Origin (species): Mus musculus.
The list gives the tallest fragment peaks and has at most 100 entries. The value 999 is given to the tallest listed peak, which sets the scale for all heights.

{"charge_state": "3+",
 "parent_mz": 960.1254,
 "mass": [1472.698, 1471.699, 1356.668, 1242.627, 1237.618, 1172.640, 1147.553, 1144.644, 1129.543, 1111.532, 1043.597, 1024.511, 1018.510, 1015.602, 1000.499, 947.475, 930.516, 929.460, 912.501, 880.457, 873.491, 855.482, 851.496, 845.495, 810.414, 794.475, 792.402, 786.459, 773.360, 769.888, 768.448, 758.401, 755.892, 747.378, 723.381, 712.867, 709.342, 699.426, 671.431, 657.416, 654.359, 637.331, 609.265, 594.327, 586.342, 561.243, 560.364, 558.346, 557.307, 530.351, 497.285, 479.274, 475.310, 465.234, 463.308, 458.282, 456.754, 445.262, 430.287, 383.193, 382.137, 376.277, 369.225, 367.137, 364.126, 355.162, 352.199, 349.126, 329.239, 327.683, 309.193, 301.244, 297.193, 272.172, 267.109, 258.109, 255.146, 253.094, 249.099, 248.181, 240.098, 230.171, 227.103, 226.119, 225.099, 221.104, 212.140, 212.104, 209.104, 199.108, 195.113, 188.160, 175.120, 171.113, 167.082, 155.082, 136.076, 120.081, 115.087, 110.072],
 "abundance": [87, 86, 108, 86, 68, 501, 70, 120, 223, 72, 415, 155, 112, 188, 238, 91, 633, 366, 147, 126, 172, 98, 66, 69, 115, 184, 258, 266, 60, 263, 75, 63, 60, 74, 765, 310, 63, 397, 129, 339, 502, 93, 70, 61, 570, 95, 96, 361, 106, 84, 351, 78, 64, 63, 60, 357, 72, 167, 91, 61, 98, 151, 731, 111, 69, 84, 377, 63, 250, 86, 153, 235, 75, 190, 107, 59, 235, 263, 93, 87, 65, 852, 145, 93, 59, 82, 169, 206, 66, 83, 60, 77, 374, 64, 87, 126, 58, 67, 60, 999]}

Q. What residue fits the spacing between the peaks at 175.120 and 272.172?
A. Subtraction gives 97.052, which matches the residue mass of proline (P) (97.053).

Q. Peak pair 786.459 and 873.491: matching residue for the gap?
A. The distance between the peaks is 87.032, which fits the residue mass of serine (S), 87.032.

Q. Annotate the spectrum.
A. 175.120 (y1 +R), 272.172 (y2 +P), 369.225 (y3 +P), 497.285 (y4 +Q), 723.381 (y6 +PE), 329.239 (b1 +[TMT6plex]-V), 458.282 (b2 +E), 586.342 (b3 +Q), 699.426 (b4 +L), 786.459 (b5 +S), 873.491 (b6 +S), 930.516 (b7 +G), 1043.597 (b8 +L), 1172.640 (b9 +E), 712.867 (b11++ +HD), 769.888 (b12++ +N), 255.146 (y2-NH3), 352.199 (y3-NH3), 479.274 (y4-H2O), 792.402 (y7-H3PO4), 929.460 (y8-H3PO4), 465.234 (y8-H3PO4++), 1000.499 (y9-H3PO4), 1129.543 (y10-H3PO4), 1242.627 (y11-H3PO4), 1356.668 (y12-H3PO4), 1471.699 (y13-H3PO4), 768.448 (b5-H2O), 855.482 (b6-H2O), 912.501 (b7-H2O), 301.244 (a1), 430.287 (a2), 558.346 (a3), 671.431 (a4), 845.495 (a6), 1015.602 (a8), 1144.644 (a9), 171.113 (int. GL), 195.113 (int. PP), 199.108 (int. PE-CO), 209.104 (int. AH), 225.099 (int. HD-CO), 226.119 (int. QP), 227.103 (int. PE), 240.098 (int. EQ-H2O), 249.099 (int. EH-H2O), 253.094 (int. HD), 258.109 (int. EQ), 267.109 (int. EH), 355.162 (int. PEQ), 364.126 (int. EHD-H2O), 367.137 (int. HDN), 382.137 (int. EHD), 110.072 (imm. H), 230.171 (cleaved tag), 1472.698 (y13-H3PO4 M+1)

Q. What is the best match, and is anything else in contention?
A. [TMT6plex]-VEQLSSGLEHDNLEAHS[Phospho]PEQPPR
Match confidence: 0.99

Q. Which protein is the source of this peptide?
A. Pyridoxal-dependent decarboxylase domain-containing protein 1 (Pdxdc1, Q99K01), residues 732 to 754.

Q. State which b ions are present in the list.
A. b1, b2, b3, b4, b5, b6, b7, b8, b9, b11 and b12.